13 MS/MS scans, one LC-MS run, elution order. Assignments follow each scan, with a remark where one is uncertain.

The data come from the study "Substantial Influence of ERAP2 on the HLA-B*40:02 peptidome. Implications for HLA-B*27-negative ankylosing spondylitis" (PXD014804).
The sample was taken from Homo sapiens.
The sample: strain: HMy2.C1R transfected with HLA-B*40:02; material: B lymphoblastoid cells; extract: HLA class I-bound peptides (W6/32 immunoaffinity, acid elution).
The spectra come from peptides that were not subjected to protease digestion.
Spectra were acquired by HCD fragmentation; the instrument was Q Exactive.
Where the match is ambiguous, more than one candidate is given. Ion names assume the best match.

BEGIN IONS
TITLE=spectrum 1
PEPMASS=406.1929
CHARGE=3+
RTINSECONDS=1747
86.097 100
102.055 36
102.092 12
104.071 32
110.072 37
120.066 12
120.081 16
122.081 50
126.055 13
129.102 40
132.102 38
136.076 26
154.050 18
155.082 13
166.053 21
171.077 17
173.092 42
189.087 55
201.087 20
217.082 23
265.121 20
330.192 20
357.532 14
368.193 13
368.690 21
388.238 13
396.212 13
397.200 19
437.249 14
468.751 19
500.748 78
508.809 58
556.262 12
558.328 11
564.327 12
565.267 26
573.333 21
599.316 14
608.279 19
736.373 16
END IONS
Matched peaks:
L/I immonium 86.097
E immonium 102.055
H immonium 110.072
y1 166.053
a2 189.087
b2 217.082
y2 265.121
y8-CH4SO^2+ 468.751
y8^2+ 500.748
y9-H2O^2+ 556.262
y9^2+ 565.267
Sequence: SEAREIEHVM(+15.99)
Estimated probability: 0.90
Protein's organism: Homo sapiens

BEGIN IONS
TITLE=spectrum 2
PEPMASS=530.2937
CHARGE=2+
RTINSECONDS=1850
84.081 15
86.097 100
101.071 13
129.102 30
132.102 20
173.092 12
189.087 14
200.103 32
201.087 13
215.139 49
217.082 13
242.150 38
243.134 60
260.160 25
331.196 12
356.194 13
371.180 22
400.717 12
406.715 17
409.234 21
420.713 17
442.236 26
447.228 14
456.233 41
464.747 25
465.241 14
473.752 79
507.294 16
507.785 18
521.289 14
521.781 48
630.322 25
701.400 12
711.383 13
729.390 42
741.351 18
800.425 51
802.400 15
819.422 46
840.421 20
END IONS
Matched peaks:
K-NH3 immonium 84.081
L/I immonium 86.097
Q immonium 101.071
y1 132.102
a2 189.087
int AQ 200.103
b2 217.082
y2-H2O 242.150
y2-NH3 243.134
y2 260.160
y3 331.196
b6-H2O^2+ 356.194
b7^2+ 400.717
b8-NH3^2+ 456.233
b8^2+ 464.747
precursor-H2O^2+ 521.289
precursor-NH3^2+ 521.781
b5 630.322
b6-H2O 711.383
b6 729.390
b7 800.425
Sequence: SEREKVAQL
Estimated probability: 0.99
Protein's organism: Homo sapiens

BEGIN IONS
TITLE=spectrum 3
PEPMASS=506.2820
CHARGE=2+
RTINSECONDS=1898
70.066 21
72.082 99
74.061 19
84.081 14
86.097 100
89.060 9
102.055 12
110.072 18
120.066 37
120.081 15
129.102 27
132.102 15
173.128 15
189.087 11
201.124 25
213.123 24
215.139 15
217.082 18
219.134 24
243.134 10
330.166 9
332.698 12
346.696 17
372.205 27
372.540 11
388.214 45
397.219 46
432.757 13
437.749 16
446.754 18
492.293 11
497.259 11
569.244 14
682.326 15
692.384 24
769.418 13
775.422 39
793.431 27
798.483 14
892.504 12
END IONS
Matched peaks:
V immonium 72.082
T immonium 74.061
L/I immonium 86.097
y1-H2O 102.055
H immonium 110.072
y1 120.066
y2-H2O 201.124
y2 219.134
b6^2+ 346.696
b7-H2O^2+ 388.214
b7^2+ 397.219
b8-H2O^2+ 437.749
b8^2+ 446.754
b6 692.384
b7-H2O 775.422
b7 793.431
b8 892.504
Sequence: GEHRLVTVT
Estimated probability: 0.90
Protein's organism: Homo sapiens

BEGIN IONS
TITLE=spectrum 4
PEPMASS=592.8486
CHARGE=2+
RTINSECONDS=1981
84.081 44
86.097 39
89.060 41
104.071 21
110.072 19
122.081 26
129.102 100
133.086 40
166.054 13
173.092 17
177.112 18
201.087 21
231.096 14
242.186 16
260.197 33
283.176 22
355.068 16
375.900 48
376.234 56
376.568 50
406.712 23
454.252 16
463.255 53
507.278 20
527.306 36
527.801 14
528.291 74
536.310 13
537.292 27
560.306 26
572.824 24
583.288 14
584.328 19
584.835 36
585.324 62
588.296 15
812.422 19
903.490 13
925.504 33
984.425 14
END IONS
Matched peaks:
K-NH3 immonium 84.081
L/I immonium 86.097
H immonium 110.072
y2-H2O 242.186
y2 260.197
b6^2+ 406.712
b7-H2O^2+ 454.252
b7^2+ 463.255
b8^2+ 527.306
precursor-NH3^2+ 584.328
b6 812.422
b7 925.504
Sequence: REFHNKLKL
Estimated probability: 0.85
Could also be: anything else [0.15]
Protein's organism: Homo sapiens

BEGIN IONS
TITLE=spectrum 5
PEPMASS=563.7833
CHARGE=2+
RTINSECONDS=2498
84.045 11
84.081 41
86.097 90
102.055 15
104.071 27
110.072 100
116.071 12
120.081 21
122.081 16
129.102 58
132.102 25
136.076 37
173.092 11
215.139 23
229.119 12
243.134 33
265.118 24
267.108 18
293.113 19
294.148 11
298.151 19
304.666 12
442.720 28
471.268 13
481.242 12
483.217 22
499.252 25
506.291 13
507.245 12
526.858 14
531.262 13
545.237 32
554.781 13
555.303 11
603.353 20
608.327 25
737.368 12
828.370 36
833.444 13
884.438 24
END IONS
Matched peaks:
E-H2O immonium 84.045
L/I immonium 86.097
E immonium 102.055
H immonium 110.072
y1 116.071
F immonium 120.081
a2 215.139
b2 243.134
int EH 267.108
y5^2+ 304.666
y7^2+ 442.720
y4 471.268
y8^2+ 507.245
precursor-H2O^2+ 554.781
y5 608.327
y6 737.368
y7 884.438
Sequence: LEFEHQRAP
Estimated probability: 0.99
Protein's organism: Homo sapiens

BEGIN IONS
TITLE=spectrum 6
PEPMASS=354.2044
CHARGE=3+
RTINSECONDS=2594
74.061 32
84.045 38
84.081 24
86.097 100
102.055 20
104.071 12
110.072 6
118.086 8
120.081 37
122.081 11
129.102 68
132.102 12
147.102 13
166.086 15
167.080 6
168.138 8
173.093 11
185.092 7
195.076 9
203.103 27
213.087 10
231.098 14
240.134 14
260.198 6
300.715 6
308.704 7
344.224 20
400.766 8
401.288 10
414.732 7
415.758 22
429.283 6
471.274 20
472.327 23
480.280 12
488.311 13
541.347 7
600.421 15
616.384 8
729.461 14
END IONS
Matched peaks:
a1 74.061
E-H2O immonium 84.045
K-NH3 immonium 84.081
L/I immonium 86.097
E immonium 102.055
y1 132.102
a2 203.103
b2-H2O 213.087
b2 231.098
y5^2+ 300.715
y3 401.288
y7^2+ 415.758
y8-H2O^2+ 471.274
y4 472.327
y8^2+ 480.280
y5 600.421
y6 729.461
Sequence: TETEKALRL
Estimated probability: 0.99
Protein's organism: Homo sapiens

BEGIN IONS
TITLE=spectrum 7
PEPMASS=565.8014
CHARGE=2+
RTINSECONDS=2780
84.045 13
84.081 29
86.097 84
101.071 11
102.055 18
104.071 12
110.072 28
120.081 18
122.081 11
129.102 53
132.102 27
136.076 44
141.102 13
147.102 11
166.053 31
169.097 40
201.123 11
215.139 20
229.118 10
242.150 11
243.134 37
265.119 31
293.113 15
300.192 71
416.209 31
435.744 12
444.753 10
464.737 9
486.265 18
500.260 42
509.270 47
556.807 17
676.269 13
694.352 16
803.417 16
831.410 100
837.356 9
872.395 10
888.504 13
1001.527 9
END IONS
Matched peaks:
a1 84.045
L/I immonium 86.097
Q immonium 101.071
E immonium 102.055
H immonium 110.072
y1 132.102
int PA-CO 141.102
int PA 169.097
y3 300.192
b7^2+ 416.209
b8^2+ 464.737
b9^2+ 500.260
b6 694.352
a7 803.417
b7 831.410
Sequence: (-17.03)-QETRPVHPAL
Estimated probability: 0.90
Protein's organism: Homo sapiens

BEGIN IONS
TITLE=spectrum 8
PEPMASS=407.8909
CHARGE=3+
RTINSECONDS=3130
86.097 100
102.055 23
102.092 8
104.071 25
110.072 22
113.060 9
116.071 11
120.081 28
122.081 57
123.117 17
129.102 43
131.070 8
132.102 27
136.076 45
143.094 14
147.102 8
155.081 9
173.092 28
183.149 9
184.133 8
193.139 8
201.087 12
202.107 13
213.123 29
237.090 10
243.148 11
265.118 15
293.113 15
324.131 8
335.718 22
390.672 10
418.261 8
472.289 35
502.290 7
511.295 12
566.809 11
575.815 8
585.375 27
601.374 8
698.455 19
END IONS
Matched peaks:
L/I immonium 86.097
E immonium 102.055
H immonium 110.072
y1 132.102
a2 173.092
b2 201.087
int EGH 324.131
y7^2+ 418.261
y4 472.289
y9-H2O^2+ 502.290
y9^2+ 511.295
y10-H2O^2+ 566.809
y10^2+ 575.815
y5 585.375
y6 698.455
Sequence: AEEGHIIPRSL
Estimated probability: 0.99
Protein's organism: Homo sapiens

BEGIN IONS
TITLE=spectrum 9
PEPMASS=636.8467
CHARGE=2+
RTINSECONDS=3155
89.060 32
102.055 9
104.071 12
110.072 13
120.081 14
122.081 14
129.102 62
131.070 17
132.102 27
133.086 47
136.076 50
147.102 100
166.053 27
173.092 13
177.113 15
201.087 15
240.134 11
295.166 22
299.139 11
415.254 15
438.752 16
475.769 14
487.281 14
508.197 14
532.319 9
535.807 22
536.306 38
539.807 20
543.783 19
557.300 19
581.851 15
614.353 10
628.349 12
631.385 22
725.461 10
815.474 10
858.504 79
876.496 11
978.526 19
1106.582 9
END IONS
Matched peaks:
E immonium 102.055
y1 132.102
Y immonium 136.076
b2-H2O 240.134
y2 295.166
b7 815.474
b8 978.526
Sequence: KETQKSIYYI
Estimated probability: 0.90
Protein's organism: Homo sapiens

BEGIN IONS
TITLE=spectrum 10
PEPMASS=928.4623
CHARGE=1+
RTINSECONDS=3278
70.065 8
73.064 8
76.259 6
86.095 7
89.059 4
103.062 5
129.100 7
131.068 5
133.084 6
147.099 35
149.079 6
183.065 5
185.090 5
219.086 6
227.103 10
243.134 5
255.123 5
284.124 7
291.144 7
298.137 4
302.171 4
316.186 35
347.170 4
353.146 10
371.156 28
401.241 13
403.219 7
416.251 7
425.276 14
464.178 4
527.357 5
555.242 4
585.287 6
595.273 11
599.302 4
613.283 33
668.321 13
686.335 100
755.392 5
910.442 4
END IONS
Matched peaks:
P immonium 70.065
L/I immonium 86.095
int EP 227.103
b2 243.134
int PEG 284.124
y3 316.186
int PEGS 371.156
y4 403.219
int PEGSPS 555.242
a6 585.287
b6-H2O 595.273
b6 613.283
y7-H2O 668.321
y7 686.335
Sequence: LEPEGSPSL
Estimated probability: 0.90
Protein's organism: Homo sapiens

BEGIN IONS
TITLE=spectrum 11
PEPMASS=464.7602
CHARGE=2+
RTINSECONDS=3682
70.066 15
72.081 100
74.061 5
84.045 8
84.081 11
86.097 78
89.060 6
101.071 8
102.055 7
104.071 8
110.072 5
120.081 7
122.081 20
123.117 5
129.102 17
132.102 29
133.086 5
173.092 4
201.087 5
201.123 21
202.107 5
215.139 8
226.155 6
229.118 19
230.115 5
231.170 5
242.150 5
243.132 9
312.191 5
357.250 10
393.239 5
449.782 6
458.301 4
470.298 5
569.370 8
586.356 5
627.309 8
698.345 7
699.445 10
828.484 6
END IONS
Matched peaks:
V immonium 72.081
E-H2O immonium 84.045
L/I immonium 86.097
a1 101.071
E immonium 102.055
y1 132.102
int EA-CO 173.092
int EA 201.087
a2 230.115
y2 231.170
int AVA 242.150
b7 627.309
b8 698.345
Sequence: QEAVAGAAVL
Estimated probability: 0.50
Could also be: anything else [0.50]

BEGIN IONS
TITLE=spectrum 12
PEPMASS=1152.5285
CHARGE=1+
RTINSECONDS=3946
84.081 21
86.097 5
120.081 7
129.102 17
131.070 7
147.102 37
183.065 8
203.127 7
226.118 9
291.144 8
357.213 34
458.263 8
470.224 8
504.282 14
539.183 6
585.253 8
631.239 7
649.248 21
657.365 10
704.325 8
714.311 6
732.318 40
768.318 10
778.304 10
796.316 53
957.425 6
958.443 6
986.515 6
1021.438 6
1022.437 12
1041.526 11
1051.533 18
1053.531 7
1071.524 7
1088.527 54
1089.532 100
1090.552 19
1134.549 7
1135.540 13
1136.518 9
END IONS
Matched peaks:
K-NH3 immonium 84.081
L/I immonium 86.097
F immonium 120.081
y3 357.213
b4-CH4SO 470.224
y4 504.282
int EM(+15.99)DF 539.183
b5-CH4SO 585.253
b5-H2O 631.239
b5 649.248
b6-CH4SO 732.318
a6 768.318
b6-H2O 778.304
b6 796.316
b8-CH4SO 957.425
precursor-CH4SO 1088.527
Sequence: KEEM(+15.99)DFPQL
Estimated probability: 0.90
Protein's organism: Homo sapiens

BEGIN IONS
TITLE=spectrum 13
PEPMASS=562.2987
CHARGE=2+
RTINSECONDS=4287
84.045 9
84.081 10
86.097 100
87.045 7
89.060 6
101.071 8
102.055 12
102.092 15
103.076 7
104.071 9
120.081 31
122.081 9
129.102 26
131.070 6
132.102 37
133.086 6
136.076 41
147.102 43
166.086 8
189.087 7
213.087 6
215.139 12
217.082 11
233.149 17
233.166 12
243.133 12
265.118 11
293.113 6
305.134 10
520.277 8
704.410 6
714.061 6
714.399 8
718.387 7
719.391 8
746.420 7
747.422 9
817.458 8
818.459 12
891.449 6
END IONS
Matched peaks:
E-H2O immonium 84.045
K-NH3 immonium 84.081
L/I immonium 86.097
E immonium 102.055
y1 132.102
Y immonium 136.076
y2-H2O 215.139
y2 233.149
b4 520.277
b7 891.449
Sequence: YDKILEETL
Estimated probability: 0.90
Protein's organism: Homo sapiens